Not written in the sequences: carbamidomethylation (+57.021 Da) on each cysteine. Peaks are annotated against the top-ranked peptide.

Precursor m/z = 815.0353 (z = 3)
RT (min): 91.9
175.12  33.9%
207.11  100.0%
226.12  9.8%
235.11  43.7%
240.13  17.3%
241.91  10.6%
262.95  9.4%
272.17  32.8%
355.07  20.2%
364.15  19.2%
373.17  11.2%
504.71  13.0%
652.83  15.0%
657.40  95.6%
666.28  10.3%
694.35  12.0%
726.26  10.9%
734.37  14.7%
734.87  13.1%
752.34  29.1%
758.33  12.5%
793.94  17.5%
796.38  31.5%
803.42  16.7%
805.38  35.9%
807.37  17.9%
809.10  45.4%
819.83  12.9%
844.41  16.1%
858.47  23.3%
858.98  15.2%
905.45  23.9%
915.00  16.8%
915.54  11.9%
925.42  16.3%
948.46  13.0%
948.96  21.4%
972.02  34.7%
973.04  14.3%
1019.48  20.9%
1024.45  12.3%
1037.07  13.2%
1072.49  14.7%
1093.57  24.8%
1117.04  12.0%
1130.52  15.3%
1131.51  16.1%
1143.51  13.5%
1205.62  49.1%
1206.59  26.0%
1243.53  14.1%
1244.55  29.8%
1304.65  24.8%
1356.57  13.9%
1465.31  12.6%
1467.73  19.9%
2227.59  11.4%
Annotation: 175.12 [y1] | 1205.62 [y10] | 1304.65 [y11] | 652.83 [y11(2+)] | 1467.73 [y12] | 734.37 [y12(2+)] | 844.41 [y14(2+)] | 235.11 [b2] | 364.15 [b3] | 807.37 [y13-17(2+)] | 207.11 [a2]
Assignment: SFEYDNGYYVSVDEIKETER
Posterior probability: 0.90
Molecular formula: C108H155N25O40; Matched intensity: 28%; Cleavages seen: 7 of 19; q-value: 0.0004; Organism: Bacillus atrophaeus; Neutral mass: 2442.084 Da; Order not shown by the fragments: S1-F2, Y4-N6, G7-Y8, S11-E19

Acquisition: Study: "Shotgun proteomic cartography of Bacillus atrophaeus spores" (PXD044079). The sample was sourced from Bacillus atrophaeus ATCC 9372. Sample conditions: strain: ATCC 9372; material: spores; extract: SDS-PAGE single band, trypsin digest. Protein digestion was performed with trypsin. Spectrometer: Q Exactive HF.